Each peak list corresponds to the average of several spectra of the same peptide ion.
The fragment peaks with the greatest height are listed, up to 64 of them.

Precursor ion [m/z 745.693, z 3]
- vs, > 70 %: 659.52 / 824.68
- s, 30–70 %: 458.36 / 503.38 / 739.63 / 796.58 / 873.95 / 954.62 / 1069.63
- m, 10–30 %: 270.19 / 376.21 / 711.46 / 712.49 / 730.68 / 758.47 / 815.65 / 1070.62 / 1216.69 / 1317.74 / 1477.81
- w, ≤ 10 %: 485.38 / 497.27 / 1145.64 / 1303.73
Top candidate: IC[Carbamidomethyl]SQVGLC[Carbamidomethyl]TFDGTHGVSAGIR
Confidence: almost certain, 99%
PTMs: carbamidomethylation on C2 and carbamidomethylation on C8
Matched intensity: 88%
Backbone bonds with an ion: 10 of 20
Assignments: 503.38 is y(5); 659.52 is y(7); 796.58 is y(8); 954.62 is y(10); 1069.63 is y(11); 1216.69 is y(12); 1317.74 is y(13); 1477.81 is y(14); 739.63 is y(14)^2; 824.68 is y(16)^2; 873.95 is y(17)^2; 758.47 is b(7); 270.19 is y(2)-H2O; 485.38 is y(5)-H2O; 730.68 is y(14)-H2O^2; 815.65 is y(16)-H2O^2; 711.46 is b(13)-H2O^2; 1070.62 is y(11)+i

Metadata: Sample: Zea mays. MS/MS fragmentation: HCD. Low-resolution MS/MS; allow 0.5 m/z on fragment masses.